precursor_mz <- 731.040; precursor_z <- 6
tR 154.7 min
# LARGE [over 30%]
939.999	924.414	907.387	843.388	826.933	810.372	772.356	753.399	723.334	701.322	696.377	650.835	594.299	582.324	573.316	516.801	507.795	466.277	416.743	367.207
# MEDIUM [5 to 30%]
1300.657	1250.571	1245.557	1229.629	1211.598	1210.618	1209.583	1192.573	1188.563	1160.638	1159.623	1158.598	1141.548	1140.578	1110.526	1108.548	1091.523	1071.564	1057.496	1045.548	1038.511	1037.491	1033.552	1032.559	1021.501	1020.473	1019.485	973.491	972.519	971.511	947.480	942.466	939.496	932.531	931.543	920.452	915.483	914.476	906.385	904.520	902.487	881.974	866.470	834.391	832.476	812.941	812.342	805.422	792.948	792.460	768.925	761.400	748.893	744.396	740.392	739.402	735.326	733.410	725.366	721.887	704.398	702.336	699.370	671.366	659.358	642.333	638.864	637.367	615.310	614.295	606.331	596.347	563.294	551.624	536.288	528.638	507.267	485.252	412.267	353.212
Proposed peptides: no peptide assigned

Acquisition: Sample: Mus musculus. Recorded for this sample: genotype: wild type. Protein cleavage by trypsin. How were the spectra acquired? On Q Exactive Plus, using HCD.